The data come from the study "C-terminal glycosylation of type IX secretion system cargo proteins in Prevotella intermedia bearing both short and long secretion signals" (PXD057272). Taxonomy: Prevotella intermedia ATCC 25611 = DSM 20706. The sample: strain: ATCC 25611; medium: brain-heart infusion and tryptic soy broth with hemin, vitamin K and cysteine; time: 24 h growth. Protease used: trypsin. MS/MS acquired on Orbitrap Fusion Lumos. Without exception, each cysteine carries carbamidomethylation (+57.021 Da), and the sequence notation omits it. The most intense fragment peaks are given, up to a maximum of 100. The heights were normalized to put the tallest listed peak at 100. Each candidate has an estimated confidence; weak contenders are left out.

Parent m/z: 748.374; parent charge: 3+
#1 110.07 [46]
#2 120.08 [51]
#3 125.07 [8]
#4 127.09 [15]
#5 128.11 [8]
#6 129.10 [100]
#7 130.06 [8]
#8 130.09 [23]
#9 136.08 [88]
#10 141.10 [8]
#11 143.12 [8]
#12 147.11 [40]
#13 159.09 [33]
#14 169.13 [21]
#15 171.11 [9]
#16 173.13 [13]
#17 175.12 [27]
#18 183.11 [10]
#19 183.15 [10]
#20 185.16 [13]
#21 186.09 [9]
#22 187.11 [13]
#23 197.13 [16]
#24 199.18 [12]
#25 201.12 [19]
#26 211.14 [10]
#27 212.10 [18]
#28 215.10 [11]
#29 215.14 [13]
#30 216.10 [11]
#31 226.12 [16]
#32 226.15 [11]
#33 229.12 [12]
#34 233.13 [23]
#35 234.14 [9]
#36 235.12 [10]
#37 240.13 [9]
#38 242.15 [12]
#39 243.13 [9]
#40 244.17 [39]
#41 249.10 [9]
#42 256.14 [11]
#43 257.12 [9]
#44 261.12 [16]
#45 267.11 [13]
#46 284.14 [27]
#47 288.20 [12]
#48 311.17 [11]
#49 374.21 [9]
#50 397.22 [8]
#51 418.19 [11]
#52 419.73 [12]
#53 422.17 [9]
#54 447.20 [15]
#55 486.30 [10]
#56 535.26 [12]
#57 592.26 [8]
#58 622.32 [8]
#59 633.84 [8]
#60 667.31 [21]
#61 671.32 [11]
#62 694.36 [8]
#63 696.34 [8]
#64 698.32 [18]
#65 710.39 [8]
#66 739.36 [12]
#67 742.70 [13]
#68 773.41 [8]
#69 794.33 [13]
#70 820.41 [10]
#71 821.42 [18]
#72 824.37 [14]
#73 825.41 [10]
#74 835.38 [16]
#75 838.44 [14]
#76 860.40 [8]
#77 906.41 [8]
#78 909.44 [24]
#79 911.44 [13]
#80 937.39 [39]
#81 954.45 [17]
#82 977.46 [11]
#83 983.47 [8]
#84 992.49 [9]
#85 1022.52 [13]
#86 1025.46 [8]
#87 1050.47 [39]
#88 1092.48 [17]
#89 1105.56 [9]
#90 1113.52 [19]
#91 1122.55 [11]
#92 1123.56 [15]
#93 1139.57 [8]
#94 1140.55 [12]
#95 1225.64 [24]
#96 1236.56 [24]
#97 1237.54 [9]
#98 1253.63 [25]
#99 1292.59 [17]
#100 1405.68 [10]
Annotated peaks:
- y1 +K, 147.11
- y3 +CD, 422.17
- y4 +L, 535.26
- y5 +Y, 698.32
- y6 +H, 835.38
- y6++, 418.19
- y7 +A, 906.41
- y8 +A, 977.46
- y9 +D, 1092.48
- y11 +SL, 1292.59
- y12 +I, 1405.68
- b2 +[Delta:H(2)C(2)]-QG, 212.10
- b3 +V, 311.17
- b7, 710.39
- b8 +Q, 838.44
- b8++, 419.73
- b12++, 633.84
- b15++ +AAH, 773.41
- y1-H2O, 129.10
- y1-NH3, 130.09
- b6-NH3, 622.32
- b8-NH3, 821.42
- a1, 127.09
- parent-NH3+++, 742.70
- imm(H), 110.07
- imm(Y), 136.08
Candidate sequences:
* [Delta:H(2)C(2)]-QGVKEAAQISLDAAHYLCDK [0.85]
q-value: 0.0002 | Measured neutral mass: 2242.100 Da | Order not shown by the fragments: Q1-G2, K4-A7, S10-L11, C18-D19